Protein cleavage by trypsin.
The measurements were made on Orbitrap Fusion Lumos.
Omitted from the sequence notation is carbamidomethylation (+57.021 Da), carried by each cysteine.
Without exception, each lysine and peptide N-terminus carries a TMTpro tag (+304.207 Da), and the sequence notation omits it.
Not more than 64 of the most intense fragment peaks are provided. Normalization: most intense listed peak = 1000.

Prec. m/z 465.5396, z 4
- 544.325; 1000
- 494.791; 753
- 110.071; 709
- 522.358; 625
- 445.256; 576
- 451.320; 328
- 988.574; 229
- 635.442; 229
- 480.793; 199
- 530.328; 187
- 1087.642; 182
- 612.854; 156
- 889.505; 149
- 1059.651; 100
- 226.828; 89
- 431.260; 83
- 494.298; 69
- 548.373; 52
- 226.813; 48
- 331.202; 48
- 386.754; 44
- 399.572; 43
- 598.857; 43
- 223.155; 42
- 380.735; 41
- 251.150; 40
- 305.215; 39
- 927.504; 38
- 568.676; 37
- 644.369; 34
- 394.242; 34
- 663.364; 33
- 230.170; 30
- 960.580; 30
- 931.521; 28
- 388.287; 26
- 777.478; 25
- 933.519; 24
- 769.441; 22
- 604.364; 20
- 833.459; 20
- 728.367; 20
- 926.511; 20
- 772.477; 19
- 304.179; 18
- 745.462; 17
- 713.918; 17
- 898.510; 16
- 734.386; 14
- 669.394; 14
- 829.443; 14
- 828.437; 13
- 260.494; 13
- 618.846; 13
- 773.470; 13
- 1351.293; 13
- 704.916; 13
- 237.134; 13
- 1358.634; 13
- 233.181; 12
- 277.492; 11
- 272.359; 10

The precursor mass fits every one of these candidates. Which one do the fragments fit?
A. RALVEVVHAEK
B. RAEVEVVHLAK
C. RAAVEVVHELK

Candidate B. Matched fragment ions of the b and y series: 2 for A, 15 for B and 2 for C.

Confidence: almost certain
Explained peaks: immonium H (110.071) | internal-HL-CO (223.155) | internal-VH (237.134) | internal-HL (251.150) | intact tag (305.215) | b3^2 (331.202) | b4^2 (380.735) | y4^2 (386.754) | b5^2 (445.256) | y1 (451.320) | b6^2 (494.791) | y2 (522.358) | b7^2 (544.325) | b8^2 (612.854) | y3 (635.442) | b3-NH3 (644.369) | b9^2 (669.394) | b10^2 (704.916) | b5 (889.505) | a6 (960.580) | b6 (988.574) | a7 (1059.651) | b7 (1087.642)